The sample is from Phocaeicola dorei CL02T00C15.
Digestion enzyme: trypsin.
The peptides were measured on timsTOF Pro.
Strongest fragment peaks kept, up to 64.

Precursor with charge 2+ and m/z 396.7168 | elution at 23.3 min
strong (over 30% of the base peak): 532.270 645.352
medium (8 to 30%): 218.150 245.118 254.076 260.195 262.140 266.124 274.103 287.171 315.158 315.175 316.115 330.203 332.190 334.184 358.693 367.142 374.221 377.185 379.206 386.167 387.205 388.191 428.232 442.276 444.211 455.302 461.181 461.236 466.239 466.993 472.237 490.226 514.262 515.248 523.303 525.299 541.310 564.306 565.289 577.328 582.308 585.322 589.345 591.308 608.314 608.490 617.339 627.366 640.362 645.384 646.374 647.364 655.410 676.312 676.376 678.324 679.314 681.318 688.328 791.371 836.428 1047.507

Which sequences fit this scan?
FLAENAK
Estimated confidence: very high
Alternatives: none close

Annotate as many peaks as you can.
y2 = 218.15, y5 = 532.27, y6 = 645.35, b3 = 332.19, b4 = 461.24, y4-NH3 = 444.21, y5-H2O = 514.26, y5-NH3 = 515.25, int AENA = 386.17

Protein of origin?
Peptidyl-prolyl cis-trans isomerase (FSA04_17725, A0A5C6KBL2), residues 169 to 175 (shared; other genes: 2).

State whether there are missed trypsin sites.
None present.

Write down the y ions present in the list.
y2, y5 and y6.